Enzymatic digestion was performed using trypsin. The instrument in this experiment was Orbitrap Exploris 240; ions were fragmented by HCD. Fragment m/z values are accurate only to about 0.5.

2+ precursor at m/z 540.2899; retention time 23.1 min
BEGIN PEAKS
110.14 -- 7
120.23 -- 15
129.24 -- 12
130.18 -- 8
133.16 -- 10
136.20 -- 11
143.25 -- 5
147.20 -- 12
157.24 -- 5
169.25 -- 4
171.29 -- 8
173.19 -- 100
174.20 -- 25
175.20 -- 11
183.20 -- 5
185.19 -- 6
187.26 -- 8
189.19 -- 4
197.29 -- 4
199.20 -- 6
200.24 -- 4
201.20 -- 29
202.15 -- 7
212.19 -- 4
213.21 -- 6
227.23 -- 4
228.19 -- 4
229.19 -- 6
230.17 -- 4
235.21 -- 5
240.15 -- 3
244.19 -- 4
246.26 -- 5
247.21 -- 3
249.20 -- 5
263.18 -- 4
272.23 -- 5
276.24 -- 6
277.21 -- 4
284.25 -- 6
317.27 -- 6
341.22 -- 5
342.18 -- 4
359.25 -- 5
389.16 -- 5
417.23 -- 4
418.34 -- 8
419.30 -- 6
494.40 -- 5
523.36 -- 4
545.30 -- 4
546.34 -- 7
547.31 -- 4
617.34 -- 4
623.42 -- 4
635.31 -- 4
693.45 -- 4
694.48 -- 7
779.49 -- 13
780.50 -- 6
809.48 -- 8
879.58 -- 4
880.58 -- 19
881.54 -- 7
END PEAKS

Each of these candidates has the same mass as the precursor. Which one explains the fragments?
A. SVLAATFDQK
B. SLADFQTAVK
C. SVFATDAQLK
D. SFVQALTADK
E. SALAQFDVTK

Chosen: B (SLADFQTAVK). b and y ions matched to peaks: 3 for A, 9 for B, 2 for C, 3 for D and 2 for E.

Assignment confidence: 99%
Ions assigned: 120.23 = immonium F, 129.24 = y1-H2O, 147.20 = y1, 173.19 = a2, 183.20 = b2-H2O, 201.20 = b2, 229.19 = y2-NH3, 244.19 = a3, 246.26 = y2, 272.23 = b3, 317.27 = y3, 359.25 = a4, 418.34 = y4, 546.34 = y5, 693.45 = y6, 879.58 = y8